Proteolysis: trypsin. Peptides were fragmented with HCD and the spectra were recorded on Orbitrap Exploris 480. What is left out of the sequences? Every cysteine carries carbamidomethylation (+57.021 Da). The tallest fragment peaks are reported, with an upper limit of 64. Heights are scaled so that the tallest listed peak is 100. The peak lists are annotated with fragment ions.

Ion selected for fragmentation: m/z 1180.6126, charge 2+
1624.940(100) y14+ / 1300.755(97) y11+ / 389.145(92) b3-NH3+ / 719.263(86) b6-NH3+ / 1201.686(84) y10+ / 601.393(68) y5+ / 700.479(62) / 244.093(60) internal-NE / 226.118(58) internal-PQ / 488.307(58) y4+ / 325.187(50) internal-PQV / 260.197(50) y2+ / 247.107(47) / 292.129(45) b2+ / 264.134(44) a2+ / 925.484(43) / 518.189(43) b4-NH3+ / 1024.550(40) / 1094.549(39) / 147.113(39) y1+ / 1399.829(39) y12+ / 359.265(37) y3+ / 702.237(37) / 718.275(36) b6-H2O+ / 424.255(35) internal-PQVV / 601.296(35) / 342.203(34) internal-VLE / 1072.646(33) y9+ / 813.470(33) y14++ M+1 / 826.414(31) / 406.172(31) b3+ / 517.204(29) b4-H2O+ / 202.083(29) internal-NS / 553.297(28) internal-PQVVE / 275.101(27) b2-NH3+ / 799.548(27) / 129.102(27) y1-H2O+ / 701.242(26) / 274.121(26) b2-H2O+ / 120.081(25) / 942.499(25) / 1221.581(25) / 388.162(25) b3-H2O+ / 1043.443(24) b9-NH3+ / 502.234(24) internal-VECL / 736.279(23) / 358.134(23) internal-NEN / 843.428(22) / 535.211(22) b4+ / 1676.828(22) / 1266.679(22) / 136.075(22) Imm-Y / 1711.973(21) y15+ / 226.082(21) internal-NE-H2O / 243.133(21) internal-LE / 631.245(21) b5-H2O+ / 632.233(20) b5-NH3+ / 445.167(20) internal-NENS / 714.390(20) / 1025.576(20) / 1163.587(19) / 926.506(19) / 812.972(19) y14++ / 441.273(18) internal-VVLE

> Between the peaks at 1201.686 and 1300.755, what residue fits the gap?
The distance between the peaks is 99.069, which fits the residue mass of valine (V), 99.068.

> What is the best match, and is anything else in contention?
  QYNENSPQVVECLVVLEVLK (0.99)